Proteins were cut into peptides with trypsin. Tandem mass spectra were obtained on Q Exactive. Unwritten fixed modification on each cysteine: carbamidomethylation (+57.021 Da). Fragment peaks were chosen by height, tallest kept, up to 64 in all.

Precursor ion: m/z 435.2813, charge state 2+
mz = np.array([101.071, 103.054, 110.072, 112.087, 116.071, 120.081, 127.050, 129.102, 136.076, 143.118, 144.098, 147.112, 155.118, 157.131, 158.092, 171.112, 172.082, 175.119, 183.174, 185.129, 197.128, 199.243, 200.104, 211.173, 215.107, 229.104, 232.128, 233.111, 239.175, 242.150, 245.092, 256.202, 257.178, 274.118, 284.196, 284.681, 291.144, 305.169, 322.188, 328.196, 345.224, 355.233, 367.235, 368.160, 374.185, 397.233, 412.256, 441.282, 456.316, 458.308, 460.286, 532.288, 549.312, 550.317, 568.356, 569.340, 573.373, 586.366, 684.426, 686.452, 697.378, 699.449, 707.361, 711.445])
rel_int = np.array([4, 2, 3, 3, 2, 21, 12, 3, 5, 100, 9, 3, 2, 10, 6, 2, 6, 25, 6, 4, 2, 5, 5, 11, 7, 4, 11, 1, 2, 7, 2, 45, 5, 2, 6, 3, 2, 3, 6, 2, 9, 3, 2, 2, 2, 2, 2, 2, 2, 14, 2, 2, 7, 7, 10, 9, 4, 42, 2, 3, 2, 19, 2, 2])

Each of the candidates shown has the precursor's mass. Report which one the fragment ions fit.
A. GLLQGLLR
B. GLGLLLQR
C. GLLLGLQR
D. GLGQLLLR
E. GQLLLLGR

Final answer: A, GLLQGLLR.

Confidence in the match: 0.90
Peak labels: 101.071 = imm. Q; 112.087 = imm. R-NH3; 143.118 = a2; 158.092 = y1-NH3; 171.112 = b2; 175.119 = y1; 242.150 = internal LQ; 256.202 = a3; 284.196 = b3; 355.233 = internal LLQ; 412.256 = b4; 441.282 = y4-NH3; 458.308 = y4; 569.340 = y5-NH3; 586.366 = y5; 699.449 = y6